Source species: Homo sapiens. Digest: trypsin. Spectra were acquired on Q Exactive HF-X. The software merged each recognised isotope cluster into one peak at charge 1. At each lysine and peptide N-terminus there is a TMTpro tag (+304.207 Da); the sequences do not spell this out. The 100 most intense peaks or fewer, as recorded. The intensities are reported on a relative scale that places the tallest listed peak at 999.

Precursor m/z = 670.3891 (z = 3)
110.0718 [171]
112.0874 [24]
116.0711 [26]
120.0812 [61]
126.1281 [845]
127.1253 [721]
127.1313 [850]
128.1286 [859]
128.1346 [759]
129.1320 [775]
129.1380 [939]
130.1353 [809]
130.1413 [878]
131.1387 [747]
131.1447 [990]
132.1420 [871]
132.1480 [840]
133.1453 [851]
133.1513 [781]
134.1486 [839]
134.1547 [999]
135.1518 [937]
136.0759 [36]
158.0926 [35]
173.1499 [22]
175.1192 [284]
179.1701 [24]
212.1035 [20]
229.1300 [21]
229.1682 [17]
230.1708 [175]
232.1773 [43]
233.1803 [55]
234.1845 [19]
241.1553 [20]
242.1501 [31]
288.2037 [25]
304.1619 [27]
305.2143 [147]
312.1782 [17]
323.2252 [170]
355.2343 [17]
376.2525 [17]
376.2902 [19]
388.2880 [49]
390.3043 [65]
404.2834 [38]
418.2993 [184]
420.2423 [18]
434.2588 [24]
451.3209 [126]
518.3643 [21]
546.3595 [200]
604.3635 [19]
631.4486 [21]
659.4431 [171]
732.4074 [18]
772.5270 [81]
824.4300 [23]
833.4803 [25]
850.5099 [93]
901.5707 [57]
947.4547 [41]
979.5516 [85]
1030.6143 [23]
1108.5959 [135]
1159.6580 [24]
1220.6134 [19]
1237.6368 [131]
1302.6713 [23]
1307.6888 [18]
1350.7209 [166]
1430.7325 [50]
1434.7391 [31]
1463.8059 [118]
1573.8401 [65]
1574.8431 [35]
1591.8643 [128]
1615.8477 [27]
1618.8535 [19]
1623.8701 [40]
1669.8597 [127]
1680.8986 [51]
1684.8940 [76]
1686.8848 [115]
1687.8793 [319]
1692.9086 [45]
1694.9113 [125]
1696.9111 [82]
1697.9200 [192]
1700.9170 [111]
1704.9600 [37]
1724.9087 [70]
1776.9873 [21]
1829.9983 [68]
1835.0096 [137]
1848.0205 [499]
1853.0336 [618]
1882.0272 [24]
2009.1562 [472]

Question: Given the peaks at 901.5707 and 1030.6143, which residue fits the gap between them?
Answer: The two peaks differ by 129.0436; this matches glutamate (E), residue mass 129.0426.

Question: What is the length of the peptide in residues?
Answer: Peptide length = 11 residues.

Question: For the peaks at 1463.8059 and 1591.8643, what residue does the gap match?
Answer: Taking the difference yields 128.0584, in agreement with glutamine (Q), residue mass 128.0586.

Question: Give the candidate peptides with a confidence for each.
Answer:
1. LQLLEEENKER 0.99

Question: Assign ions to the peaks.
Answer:
m/z 112.0874: imm(R-NH3)
m/z 126.1281: reporter ion
m/z 127.1253: reporter ion
m/z 127.1313: reporter ion
m/z 128.1286: reporter ion
m/z 128.1346: reporter ion
m/z 129.1320: reporter ion
m/z 129.1380: reporter ion
m/z 130.1353: reporter ion
m/z 130.1413: reporter ion
m/z 131.1387: reporter ion
m/z 131.1447: reporter ion
m/z 132.1420: reporter ion
m/z 132.1480: reporter ion
m/z 133.1453: reporter ion
m/z 133.1513: reporter ion
m/z 134.1486: reporter ion
m/z 134.1547: reporter ion
m/z 135.1518: reporter ion
m/z 158.0926: y1-NH3
m/z 175.1192: y1
m/z 304.1619: y2
m/z 305.2143: intact tag
m/z 355.2343: internal QLL
m/z 390.3043: a1
m/z 418.2993: b1
m/z 518.3643: a2
m/z 546.3595: b2
m/z 631.4486: a3
m/z 659.4431: b3
m/z 732.4074: y9 2+
m/z 772.5270: b4
m/z 833.4803: y4-NH3
m/z 850.5099: y4
m/z 901.5707: b5
m/z 979.5516: y5
m/z 1030.6143: b6
m/z 1108.5959: y6
m/z 1159.6580: b7
m/z 1220.6134: y7-NH3
m/z 1237.6368: y7
m/z 1350.7209: y8
m/z 1463.8059: y9
m/z 1591.8643: y10
m/z 2009.1562: parent

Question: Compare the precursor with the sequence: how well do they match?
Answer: The calculated value is m/z 670.3889, and the resulting error is +0.2 ppm.

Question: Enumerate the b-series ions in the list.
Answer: b1, b2, b3, b4, b5, b6 and b7.

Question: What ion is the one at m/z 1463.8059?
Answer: m/z 1463.8059 is identified as y9, representing the last 9 residues (LLEEENKER), charge 1+.

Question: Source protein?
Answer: Mitochondrial fission factor (MFF, Q9GZY8), residues 307 to 317.